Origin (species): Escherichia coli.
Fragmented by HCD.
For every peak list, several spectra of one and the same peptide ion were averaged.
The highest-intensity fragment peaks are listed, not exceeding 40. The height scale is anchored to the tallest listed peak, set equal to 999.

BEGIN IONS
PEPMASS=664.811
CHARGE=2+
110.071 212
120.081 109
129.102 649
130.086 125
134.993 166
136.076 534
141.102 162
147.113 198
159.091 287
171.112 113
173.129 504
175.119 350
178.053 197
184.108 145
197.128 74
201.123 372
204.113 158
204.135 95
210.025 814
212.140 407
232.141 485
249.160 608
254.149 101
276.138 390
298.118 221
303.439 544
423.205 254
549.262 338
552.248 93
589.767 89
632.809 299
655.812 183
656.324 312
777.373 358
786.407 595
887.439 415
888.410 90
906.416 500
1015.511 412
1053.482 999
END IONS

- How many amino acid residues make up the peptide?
  Length: 11 residues.

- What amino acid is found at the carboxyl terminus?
  That is arginine (R).

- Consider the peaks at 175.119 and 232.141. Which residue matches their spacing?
  Difference 57.022, in line with glycine (G) (residue mass 57.021).

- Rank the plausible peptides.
  M(+15.99)KFELDTTDGR [very high]

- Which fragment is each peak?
  * 175.119 = y1
* 232.141 = y2
* 549.262 = y5
* 777.373 = y7
* 906.416 = y8
* 1053.482 = y9
* 276.138 = b2
* 423.205 = b3
* 552.248 = b4
* 888.410 = y8-18
* 212.140 = b2-64
* 632.809 = parent-64^2
* 655.812 = parent-18^2
* 120.081 = F immonium

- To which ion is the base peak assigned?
  m/z 1053.482: y9, the last 9 residues (FELDTTDGR), charge 1+.

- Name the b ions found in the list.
  b2, b3 and b4.

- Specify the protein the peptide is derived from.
  Queuine tRNA-ribosyltransferase (tgt, P0A847), residues 1 to 11.

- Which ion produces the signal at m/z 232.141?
  The signal at m/z 232.141 is annotated y2: the last 2 residues (GR), charge 1+.